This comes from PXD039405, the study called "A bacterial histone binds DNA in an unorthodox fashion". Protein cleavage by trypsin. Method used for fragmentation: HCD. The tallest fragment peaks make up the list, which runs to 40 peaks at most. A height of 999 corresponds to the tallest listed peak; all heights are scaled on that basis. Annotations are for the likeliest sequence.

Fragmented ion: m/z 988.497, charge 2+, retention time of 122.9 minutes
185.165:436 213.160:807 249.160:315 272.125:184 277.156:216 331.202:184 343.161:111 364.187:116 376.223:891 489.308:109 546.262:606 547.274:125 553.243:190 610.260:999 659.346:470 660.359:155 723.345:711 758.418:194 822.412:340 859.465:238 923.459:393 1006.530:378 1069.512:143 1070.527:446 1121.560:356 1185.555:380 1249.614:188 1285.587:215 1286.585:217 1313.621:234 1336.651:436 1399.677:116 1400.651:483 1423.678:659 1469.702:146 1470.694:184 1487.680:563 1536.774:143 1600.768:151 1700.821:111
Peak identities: 553.243 y5+, 610.260 y6+, 723.345 y7+, 822.412 y8+, 923.459 y9+, 1070.527 y10+, 1185.555 y11+, 1313.621 y12+, 1400.651 y13+, 1487.680 y14+, 1600.768 y15+, 213.160 b2+, 376.223 b3+, 489.308 b4+, 546.262 y6-CH4SO+, 659.346 y7-CH4SO+, 758.418 y8-CH4SO+, 859.465 y9-CH4SO+, 1006.530 y10-CH4SO+, 1121.560 y11-CH4SO+, 1249.614 y12-CH4SO+, 1336.651 y13-CH4SO+, 1423.678 y14-CH4SO+, 1536.774 y15-CH4SO+, 185.165 a2+, 249.160 int. YL-CO, 277.156 int. YL, 364.187 int. YLS
Putative IDs:
1. LVYLSSQDFTVIGGSM(ox)SR: very strong, 99%
Modified residues: oxidation on M16
Elemental formula: C86H138N22O29S
Calculated mass: 1974.9721 Da
Bonds covered: 12 of 17
Source protein: Propionyl-CoA carboxylase beta chain (B9G79_00430, A0A1Z3N3T2)
Protein positions: 93-110
Organism: Bdellovibrio bacteriovorus
Precursor neutral mass: 1974.979 Da
Order taken from the database: L1-V2, G14-R18